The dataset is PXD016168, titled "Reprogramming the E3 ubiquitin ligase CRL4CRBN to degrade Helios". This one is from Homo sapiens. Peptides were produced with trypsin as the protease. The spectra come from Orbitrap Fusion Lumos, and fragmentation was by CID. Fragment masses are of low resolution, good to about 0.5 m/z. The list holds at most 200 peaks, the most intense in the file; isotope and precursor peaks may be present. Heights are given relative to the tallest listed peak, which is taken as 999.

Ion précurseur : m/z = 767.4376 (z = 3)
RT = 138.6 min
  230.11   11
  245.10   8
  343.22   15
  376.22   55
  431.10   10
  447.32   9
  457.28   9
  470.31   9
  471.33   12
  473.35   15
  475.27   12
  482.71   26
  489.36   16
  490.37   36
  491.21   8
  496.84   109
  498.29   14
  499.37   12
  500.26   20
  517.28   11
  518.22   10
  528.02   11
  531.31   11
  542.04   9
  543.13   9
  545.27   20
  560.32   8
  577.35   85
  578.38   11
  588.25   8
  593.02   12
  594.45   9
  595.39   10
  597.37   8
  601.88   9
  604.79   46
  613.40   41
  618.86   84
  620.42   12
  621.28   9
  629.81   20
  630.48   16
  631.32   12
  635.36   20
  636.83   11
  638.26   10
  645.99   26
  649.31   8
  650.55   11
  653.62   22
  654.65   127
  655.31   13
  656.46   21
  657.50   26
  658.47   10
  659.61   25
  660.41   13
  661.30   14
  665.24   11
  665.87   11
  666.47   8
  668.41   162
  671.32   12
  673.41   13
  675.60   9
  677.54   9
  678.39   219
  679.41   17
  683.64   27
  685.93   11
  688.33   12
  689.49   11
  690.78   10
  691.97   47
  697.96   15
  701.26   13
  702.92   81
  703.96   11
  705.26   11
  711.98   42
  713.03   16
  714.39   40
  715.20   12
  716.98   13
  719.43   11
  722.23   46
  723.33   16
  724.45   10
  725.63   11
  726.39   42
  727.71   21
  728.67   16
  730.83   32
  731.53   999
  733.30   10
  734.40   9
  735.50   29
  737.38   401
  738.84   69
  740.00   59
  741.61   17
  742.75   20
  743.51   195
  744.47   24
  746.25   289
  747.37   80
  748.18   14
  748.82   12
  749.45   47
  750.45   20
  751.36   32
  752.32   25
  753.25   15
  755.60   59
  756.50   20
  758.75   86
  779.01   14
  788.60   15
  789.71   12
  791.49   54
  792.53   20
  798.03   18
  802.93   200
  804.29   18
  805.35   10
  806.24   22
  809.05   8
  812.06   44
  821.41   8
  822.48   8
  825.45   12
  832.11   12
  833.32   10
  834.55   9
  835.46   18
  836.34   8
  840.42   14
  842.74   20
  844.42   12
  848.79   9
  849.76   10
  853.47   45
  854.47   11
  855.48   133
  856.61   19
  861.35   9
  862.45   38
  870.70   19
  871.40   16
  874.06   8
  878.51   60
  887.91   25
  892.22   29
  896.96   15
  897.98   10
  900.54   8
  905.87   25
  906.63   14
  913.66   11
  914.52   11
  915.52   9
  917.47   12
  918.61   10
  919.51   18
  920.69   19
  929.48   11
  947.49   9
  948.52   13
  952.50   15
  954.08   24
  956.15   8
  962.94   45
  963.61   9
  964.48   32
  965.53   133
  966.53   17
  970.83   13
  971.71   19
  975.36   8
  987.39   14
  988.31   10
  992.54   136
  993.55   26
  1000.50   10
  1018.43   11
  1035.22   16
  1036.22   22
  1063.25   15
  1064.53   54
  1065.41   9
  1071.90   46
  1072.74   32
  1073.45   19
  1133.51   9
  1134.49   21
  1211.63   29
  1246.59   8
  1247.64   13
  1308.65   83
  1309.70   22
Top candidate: (tmt)-AAQLLEHPFVSSITSNK(tmt) (0.99)
Modified residues: a TMT 6/10/11-plex tag on the N-terminus and a TMT 6/10/11-plex tag on K17
Calculated monoisotopic mass: 2299.2942 Da
Error: -1.4 ppm
Bond coverage: 14 of 16
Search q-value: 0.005
Organism: Homo sapiens
Neutral mass: 2299.291 Da
Cleavage: one end was not made by the enzyme
Order not shown by the fragments: A1-Q3
Fragment annotation: 376.22 [y1] | 490.37 [y2] | 491.21 [y2 isotope] | 496.84 [b7 2+] | 500.26 [b3] | 577.35 [y3] | 578.38 [y3 isotope] | 613.40 [b4] | 618.86 [b9 2+] | 654.65 [y10 2+] | 668.41 [b10 2+] | 678.39 [y4] | 679.41 [y4 isotope] | 702.92 [b11-H2O 2+] | 711.98 [b11 2+] | 726.39 [b5] | 746.25 [b12-H2O 2+] | 755.60 [b12 2+] | 791.49 [y5] | 792.53 [y5 isotope] | 802.93 [b13-H2O 2+] | 812.06 [b13 2+] | 855.48 [b6] | 856.61 [b6 isotope] | 862.45 [b14 2+] | 878.51 [y6] | 962.94 [b16 2+] | 965.53 [y7] | 966.53 [y7 isotope] | 992.54 [b7] | 993.55 [b7 isotope] | 1064.53 [y8] | 1065.41 [y8 isotope] | 1211.63 [y9] | 1308.65 [y10] | 1309.70 [y10 isotope]